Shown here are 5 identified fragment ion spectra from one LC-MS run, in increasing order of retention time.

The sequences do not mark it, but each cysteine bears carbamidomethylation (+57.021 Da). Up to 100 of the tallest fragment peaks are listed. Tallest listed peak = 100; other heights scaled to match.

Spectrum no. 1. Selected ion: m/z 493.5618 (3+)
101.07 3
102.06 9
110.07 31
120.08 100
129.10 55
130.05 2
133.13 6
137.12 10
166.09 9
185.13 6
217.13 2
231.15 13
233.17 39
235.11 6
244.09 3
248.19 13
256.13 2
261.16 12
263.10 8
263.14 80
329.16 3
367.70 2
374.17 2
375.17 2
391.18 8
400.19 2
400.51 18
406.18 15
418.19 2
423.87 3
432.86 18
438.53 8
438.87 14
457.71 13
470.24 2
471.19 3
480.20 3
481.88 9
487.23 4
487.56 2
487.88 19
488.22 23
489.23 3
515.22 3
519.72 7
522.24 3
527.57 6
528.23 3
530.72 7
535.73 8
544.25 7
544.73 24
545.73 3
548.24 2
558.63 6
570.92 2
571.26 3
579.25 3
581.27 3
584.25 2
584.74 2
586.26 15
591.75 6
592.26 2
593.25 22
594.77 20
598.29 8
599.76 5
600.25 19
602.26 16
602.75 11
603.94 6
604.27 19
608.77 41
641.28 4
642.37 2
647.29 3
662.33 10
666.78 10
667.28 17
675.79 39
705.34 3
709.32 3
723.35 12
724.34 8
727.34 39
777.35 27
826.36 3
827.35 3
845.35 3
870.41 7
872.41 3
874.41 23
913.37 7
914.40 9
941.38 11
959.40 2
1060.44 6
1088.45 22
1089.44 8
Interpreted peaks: 166.09 [y1 +F], 263.14 [y2 +P], 662.33 [y5 +RNE], 777.35 [y6 +D], 457.71 [y7 2+ +H], 602.26 [y10 2+ +DSS], 675.79 [y11 2+ +F], 487.23 [b8 2+], 544.25 [b9 2+ +N], 608.77 [b10 2+ +E], 488.22 [y4-H2O], 593.25 [y10-H2O 2+], 666.78 [y11-H2O 2+], 667.28 [y11-NH3 2+], 374.17 [b3-NH3], 548.24 [b5-NH3], 535.73 [b9-NH3 2+], 599.76 [b10-H2O 2+], 600.25 [b10-NH3 2+], 487.56 [p-H2O 3+], 487.88 [p-NH3 3+], 235.11 [int. FD-CO], 244.09 [int. NE], 263.10 [int. FD], 400.19 [int. RNE], 515.22 [int. DRNE], 102.06 [E immonium], 110.07 [H immonium], 120.08 [F immonium]
Hits:
#1 KFDSSHDRNEPF | 99%
Formula: C64H91N19O22
Mass error: +3.4 ppm

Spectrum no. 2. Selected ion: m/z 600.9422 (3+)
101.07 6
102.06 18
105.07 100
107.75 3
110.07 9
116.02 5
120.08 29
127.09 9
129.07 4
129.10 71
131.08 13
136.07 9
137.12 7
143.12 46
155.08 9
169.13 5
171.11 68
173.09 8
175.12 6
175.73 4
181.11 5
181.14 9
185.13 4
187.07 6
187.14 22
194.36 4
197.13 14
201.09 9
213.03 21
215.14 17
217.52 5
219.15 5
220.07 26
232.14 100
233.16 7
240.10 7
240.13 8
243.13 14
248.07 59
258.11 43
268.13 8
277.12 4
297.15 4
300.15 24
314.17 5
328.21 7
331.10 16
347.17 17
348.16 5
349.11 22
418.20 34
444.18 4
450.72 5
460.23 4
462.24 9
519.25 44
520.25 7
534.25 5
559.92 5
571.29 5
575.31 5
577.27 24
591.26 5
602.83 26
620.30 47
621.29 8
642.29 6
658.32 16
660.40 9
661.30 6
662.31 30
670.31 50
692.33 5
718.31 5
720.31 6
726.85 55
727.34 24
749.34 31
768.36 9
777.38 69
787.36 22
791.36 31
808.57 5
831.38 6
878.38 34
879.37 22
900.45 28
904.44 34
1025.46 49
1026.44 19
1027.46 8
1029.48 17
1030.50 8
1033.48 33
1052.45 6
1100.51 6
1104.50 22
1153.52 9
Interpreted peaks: 175.12 [y1 +R], 232.14 [y2 +G], 347.17 [y3 +D], 418.20 [y4 +A], 519.25 [y5 +T], 620.30 [y6 +T], 749.34 [y7 +E], 878.38 [y8 +E], 1025.46 [y9 +F], 577.27 [y10 2+ +K], 670.31 [y12 2+ +GE], 726.85 [y13 2+ +L], 777.38 [y14 2+ +T], 248.07 [b2 +SC], 349.11 [b3 +T], 1052.45 [b9], 591.26 [b10 2+ +E], 661.30 [y12-H2O 2+], 768.36 [y14-H2O 2+], 331.10 [b3-H2O], 444.18 [b4-H2O], 220.07 [a2], 143.12 [int. LG-CO], 155.08 [int. TA-H2O], 171.11 [int. LG], 173.09 [int. TA], 187.07 [int. GE], 187.14 [int. TL-CO], 197.13 [int. TL-H2O], 215.14 [int. TL], 277.12 [int. FE], 300.15 [int. LGE], 462.24 [int. GEKF], 534.25 [int. EKFE], 102.06 [E immonium], 120.08 [F immonium]
Hits:
#1 SCTLGEKFEETTADGR | 99%
Formula: C73H117N21O30S
Mass error: +2.9 ppm

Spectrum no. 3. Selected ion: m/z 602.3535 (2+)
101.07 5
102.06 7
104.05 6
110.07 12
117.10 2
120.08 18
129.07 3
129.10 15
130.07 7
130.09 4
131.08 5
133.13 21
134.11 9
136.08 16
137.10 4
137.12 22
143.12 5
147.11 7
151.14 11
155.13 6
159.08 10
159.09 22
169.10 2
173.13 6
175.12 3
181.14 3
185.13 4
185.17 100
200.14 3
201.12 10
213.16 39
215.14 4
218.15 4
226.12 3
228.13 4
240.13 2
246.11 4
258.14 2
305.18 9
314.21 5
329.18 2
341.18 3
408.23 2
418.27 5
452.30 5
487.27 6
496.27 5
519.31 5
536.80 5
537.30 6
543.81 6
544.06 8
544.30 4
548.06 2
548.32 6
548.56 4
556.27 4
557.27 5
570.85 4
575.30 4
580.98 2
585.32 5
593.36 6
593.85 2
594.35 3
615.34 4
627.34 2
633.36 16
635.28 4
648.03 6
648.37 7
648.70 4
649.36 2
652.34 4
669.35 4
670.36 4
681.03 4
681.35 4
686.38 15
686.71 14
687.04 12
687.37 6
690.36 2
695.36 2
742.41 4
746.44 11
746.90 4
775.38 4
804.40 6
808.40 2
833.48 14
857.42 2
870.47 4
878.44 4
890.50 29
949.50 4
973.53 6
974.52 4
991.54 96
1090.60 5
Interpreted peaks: 147.11 [y1 +K], 218.15 [y2 +A], 305.18 [y3 +S], 418.27 [y4 +L], 519.31 [y5 +T], 633.36 [y6 +N], 746.44 [y7 +I], 833.48 [y8 +S], 890.50 [y9 +G], 991.54 [y10 +T], 496.27 [y10 2+], 213.16 [b2 +LV], 314.21 [b3 +T], 129.10 [y1-H2O], 130.09 [y1-NH3], 200.14 [y2-H2O], 201.12 [y2-NH3], 408.23 [y8-H2O 2+], 973.53 [y10-H2O], 974.52 [y10-NH3], 487.27 [y10-H2O 2+], 536.80 [y11-H2O 2+], 537.30 [y11-NH3 2+], 185.17 [a2], 131.08 [int. TG-CO], 159.08 [int. TG], 215.14 [int. TL], 228.13 [int. IN], 240.13 [int. VTG-H2O], 246.11 [int. TGS], 258.14 [int. VTG], 329.18 [int. INT]
Hits:
#1 LVTGSINTLSAK | 99%
Formula: C52H94N14O18
Mass error: +4.5 ppm

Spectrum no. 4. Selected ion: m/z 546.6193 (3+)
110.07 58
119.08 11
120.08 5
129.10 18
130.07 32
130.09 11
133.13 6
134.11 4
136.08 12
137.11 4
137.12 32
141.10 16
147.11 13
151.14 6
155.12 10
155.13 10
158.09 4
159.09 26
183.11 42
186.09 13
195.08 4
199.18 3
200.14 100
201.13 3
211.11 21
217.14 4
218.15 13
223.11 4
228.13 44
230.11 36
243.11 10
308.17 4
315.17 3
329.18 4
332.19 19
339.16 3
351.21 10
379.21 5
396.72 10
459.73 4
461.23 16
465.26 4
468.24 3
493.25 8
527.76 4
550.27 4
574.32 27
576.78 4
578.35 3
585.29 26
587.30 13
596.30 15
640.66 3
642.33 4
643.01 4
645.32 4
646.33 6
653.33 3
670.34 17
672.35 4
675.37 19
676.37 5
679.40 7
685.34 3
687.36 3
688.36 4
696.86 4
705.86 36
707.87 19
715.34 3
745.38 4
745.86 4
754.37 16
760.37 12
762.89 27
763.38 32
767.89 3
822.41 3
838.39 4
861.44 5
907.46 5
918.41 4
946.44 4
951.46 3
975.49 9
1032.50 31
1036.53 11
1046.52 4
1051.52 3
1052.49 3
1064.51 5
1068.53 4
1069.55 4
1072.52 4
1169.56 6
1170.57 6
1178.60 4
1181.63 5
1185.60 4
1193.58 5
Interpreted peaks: 147.11 [y1 +K], 218.15 [y2 +A], 332.19 [y3 +N], 461.23 [y4 +E], 574.32 [y5 +L], 675.37 [y6 +T], 861.44 [y7 +W], 975.49 [y8 +N], 1032.50 [y9 +G], 1169.56 [y10 +H], 585.29 [y10 2+], 670.34 [y12 2+ +GL], 705.86 [y13 2+ +A], 762.89 [y14 2+ +N], 228.13 [b2 +LN], 1064.51 [b10], 129.10 [y1-H2O], 130.09 [y1-NH3], 201.13 [y2-NH3], 315.17 [y3-NH3], 329.18 [y6-H2O 2+], 576.78 [y10-NH3 2+], 696.86 [y13-H2O 2+], 754.37 [y14-NH3 2+], 211.11 [b2-NH3], 339.16 [b4-NH3], 646.33 [b7-NH3], 760.37 [b8-NH3], 946.44 [b9-NH3], 1046.52 [b10-H2O], 645.32 [b12-NH3 2+], 200.14 [a2], 1036.53 [a10], 158.09 [int. NA-CO], 186.09 [int. NA], 243.11 [int. NAG], 308.17 [int. GLH], 379.21 [int. AGLH], 110.07 [H immonium], 159.09 [W immonium], 763.38 [y14 2+ 13C], 1170.57 [y10 13C]
Hits:
#1 LNAGLHGNWTLENAK | 99%
Formula: C72H112N22O22
Mass error: +2.4 ppm

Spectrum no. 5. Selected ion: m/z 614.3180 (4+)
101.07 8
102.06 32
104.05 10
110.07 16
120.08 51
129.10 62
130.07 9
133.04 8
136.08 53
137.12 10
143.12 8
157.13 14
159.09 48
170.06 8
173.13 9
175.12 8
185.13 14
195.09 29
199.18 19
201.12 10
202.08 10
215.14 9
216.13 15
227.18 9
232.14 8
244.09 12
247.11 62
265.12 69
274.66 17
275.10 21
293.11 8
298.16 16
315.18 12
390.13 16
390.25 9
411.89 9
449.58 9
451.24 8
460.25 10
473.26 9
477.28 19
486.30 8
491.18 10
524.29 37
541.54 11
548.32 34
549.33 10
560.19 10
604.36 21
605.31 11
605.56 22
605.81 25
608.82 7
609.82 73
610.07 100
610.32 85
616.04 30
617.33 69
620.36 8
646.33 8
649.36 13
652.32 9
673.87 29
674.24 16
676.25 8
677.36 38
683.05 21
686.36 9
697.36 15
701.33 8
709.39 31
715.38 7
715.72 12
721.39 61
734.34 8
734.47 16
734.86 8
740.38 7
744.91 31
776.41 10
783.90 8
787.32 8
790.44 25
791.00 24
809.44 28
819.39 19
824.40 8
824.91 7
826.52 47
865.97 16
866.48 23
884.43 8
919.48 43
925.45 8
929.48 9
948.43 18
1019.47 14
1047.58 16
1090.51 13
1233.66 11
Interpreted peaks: 390.25 [y3 +KRS], 477.28 [y4 +S], 548.32 [y5 +A], 274.66 [y5 2+], 677.36 [y6 +E], 790.44 [y7 +I], 919.48 [y8 +E], 460.25 [y8 2+], 1047.58 [y9 +K], 524.29 [y9 2+], 1233.66 [y10 +W], 617.33 [y10 2+], 411.89 [y10 3+], 673.87 [y11 2+ +I], 449.58 [y11 3+], 709.39 [y12 2+ +A], 473.26 [y12 3+], 744.91 [y13 2+ +A], 809.44 [y14 2+ +E], 865.97 [y15 2+ +I], 620.36 [y16 3+ +K], 649.36 [y17 3+ +S], 683.05 [y18 3+ +T], 721.39 [y19 3+ +D], 293.11 [b2 +EY], 451.24 [y8-H2O 2+], 608.82 [y10-NH3 2+], 275.10 [b2-H2O], 390.13 [b3-H2O], 491.18 [b4-H2O], 819.39 [b7-H2O], 948.43 [b8-H2O], 1019.47 [b9-H2O], 1090.51 [b10-H2O], 824.40 [b14-NH3 2+], 102.06 [a1], 265.12 [a2], 609.82 [p-H2O 4+], 610.07 [p-NH3 4+], 157.13 [int. AI-CO], 185.13 [int. AI], 216.13 [int. SK], 315.18 [int. WK], 136.08 [Y immonium], 159.09 [W immonium], 610.32 [p-NH3 4+ 13C], 866.48 [y15 2+ 13C]
Hits:
#1 EYDTSKIEAAIWKEIEASKRS | 99%
Formula: C108H172N28O37
Mass error: -0.4 ppm

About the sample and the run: The sample analysed here came from Homo sapiens. Experimental condition: extract: whole proteome; method: triplex SILAC (light/medium/heavy), basic reversed-phase fractionation, Q Exactive; silac mix: light DMSO, medium lenalidomide 1 uM, heavy lenalidomide 10 uM; fraction: 11. Fragment ions were generated by HCD.